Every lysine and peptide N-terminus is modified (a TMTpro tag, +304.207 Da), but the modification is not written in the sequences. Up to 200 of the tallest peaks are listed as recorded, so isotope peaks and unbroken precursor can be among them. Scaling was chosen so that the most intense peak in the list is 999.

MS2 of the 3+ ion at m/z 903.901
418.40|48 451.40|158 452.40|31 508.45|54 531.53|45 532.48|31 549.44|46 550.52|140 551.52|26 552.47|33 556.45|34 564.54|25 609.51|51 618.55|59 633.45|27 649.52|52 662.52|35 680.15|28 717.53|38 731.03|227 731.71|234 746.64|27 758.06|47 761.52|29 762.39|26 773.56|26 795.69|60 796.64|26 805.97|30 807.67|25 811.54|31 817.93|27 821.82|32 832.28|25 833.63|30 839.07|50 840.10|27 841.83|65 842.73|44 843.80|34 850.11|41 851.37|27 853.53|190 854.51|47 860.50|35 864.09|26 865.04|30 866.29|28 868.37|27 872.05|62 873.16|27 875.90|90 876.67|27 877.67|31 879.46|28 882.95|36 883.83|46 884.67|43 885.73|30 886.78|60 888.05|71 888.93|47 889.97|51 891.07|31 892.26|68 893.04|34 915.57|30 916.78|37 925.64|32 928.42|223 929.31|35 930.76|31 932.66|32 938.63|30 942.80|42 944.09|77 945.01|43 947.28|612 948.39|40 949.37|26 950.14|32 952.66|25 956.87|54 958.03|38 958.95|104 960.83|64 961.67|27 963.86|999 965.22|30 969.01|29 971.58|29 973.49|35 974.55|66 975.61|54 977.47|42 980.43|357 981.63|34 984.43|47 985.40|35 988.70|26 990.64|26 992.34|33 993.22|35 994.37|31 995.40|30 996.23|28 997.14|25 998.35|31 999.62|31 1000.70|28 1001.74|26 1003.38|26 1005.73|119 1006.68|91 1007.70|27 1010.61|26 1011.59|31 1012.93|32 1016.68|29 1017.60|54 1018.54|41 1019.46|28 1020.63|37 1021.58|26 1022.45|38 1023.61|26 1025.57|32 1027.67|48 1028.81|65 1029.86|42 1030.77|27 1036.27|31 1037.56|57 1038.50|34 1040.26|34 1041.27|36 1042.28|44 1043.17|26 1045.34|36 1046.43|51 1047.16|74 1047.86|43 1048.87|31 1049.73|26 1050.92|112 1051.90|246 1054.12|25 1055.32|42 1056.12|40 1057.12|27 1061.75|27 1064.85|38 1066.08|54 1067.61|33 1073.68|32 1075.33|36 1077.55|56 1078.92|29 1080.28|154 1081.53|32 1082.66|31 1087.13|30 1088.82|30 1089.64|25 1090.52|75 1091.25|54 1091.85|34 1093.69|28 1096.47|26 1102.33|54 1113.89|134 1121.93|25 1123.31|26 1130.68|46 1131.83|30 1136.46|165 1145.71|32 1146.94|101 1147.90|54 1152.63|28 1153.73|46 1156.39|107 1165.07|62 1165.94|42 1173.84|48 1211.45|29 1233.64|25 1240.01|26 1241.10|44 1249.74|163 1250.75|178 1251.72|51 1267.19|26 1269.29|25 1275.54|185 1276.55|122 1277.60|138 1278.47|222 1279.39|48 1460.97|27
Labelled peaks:
- 451.40: y1 +K
- 508.45: y2 +G
- 609.51: y3 +T
- 1005.73: y6 +PLW
- 1249.74: y8 +PF
- 1146.94: y15++
- 418.40: b1 +L
- 531.53: b2 +L
- 618.55: b3 +S
- 1028.81: b7
- 731.03: b8++ +K
- 853.53: b10++ +PF
- 452.40: y1 isotope
- 1006.68: y6 isotope
- 1029.86: b7 isotope
Best candidate: LLSPSILKPFPLWTGK
Confidence: 0.99
Modified residues: only the fixed ones
Monoisotopic mass: 2708.6815 Da
Intensity explained: 12%
Protein match: DNA-directed RNA polymerase I subunit RPA1 (POLR1A, O95602)
Location: 670-685
Protein's organism: Homo sapiens
Measured neutral mass: 2708.681 Da

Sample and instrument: This one is from Homo sapiens. HEK293T cells were subjected to Torin1 treatment or withdrawal of single amino acids, and newly synthesized proteins were labelled with azidohomoalanine, enriched on streptavidin and quantified by TMTpro 16plex. The sample: strain: HEK293T; material: cultured cells; extract: AHA-labelled newly synthesized proteins, streptavidin enrichment. Proteins were digested with trypsin. Mass spectrometer: Orbitrap Fusion Lumos. Fragmentation method: CID. Low-resolution MS/MS; allow 0.5 m/z on fragment masses.